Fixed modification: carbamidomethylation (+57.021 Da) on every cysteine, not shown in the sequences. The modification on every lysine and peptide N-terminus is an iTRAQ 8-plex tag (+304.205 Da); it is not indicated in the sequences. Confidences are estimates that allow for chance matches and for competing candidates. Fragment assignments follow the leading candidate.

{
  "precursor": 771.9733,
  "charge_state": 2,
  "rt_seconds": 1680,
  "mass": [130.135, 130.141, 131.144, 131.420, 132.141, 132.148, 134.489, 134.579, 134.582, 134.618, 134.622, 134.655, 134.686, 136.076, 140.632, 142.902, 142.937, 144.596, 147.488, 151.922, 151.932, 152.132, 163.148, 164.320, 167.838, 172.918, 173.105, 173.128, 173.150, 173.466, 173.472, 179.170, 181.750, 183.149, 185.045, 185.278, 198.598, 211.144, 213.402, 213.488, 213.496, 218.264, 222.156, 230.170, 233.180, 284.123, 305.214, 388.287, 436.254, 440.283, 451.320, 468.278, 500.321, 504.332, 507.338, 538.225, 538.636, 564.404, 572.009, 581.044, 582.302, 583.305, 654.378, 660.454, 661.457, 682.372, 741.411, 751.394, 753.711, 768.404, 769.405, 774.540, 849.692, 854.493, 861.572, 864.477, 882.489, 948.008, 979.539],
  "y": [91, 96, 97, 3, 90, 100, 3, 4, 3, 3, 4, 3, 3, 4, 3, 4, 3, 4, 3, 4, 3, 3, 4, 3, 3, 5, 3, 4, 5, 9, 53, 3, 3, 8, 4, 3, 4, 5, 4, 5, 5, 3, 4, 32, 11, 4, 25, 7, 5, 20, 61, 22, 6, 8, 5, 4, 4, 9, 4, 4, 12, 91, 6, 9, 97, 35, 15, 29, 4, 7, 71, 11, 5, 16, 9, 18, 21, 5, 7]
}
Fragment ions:
451.32: y1 +K
564.40: y2 +L
661.46: y3 +P
774.54: y4 +L
861.57: y5 +S
468.28: b1 +Y
583.31: b2 +D
682.37: b3 +V
769.41: b4 +S
882.49: b5 +L
979.54: b6 +P
751.39: b4-H2O
864.48: b5-H2O
440.28: a1
654.38: a3
741.41: a4
854.49: a5
136.08: immonium Y
305.21: tag ion
Proposed peptide: YDVSLPLK (99%)
Modifications: only the fixed ones
Molecular formula: C58[13C]14H119N15[15N]2O19
Theoretical neutral mass: 1541.9279 Da
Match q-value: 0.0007
From protein: D-2-hydroxyglutarate--pyruvate transhydrogenase DLD2 (DLD2, P46681)
Residues: 406-413
Protein's organism: Saccharomyces cerevisiae

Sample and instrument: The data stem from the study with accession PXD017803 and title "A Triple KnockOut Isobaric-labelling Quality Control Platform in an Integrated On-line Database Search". organism=Saccharomyces cerevisiae. Peptides were produced with trypsin as the protease. Frag. method: HCD.